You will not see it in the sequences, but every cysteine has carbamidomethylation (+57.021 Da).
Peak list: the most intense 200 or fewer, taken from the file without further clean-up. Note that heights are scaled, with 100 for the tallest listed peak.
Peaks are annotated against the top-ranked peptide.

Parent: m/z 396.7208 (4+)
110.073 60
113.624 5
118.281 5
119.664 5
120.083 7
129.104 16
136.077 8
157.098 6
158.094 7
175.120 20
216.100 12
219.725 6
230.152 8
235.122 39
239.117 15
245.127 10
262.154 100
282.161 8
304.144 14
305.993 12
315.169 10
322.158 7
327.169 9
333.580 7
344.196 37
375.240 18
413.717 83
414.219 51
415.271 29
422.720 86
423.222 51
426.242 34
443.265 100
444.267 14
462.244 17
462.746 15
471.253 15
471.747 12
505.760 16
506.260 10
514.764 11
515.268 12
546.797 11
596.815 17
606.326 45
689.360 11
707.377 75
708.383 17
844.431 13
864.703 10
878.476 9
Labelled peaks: imm(H) at 110.073, y1-NH3 at 158.094, y1 at 175.120, int TN at 216.100, b2 at 230.152, int PH at 235.122, int HT at 239.117, y2-NH3 at 245.127, y2 at 262.154, int TNV at 315.169, b3-NH3 at 327.169, b3 at 344.196, y3 at 375.240, y8-H2O²⁺ at 413.717, y8-H2O²⁺ isotope at 414.219, a4 at 415.271, y8²⁺ at 422.720, y8²⁺ isotope at 423.222, b4-NH3 at 426.242, b4 at 443.265, b4 isotope at 444.267, y9-H2O²⁺ at 462.244, y9-H2O²⁺ isotope at 462.746, y10-H2O²⁺ at 505.760, y10-H2O²⁺ isotope at 506.260, y10²⁺ at 514.764, y10²⁺ isotope at 515.268, y6 at 606.326, y7-H2O at 689.360, y7 at 707.377, y7 isotope at 708.383, y8 at 844.431
Peptide candidates:
#1 KTNVLSPHTSGSISR	near certain
Elemental formula: C66H114N22O23
Calculated mass: 1582.8427 Da
Share of listed intensity explained: 85%
Bonds covered: 10 of 14
From protein: Lysophosphatidic acid receptor 3 (LPAR3, Q9UBY5)
Observed mass: 1582.854 Da
Residues the ladder does not order: K1-T2, S6-P7, S10-S12

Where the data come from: Organism of origin: Homo sapiens. The protease here was trypsin. Fragmentation mode: HCD.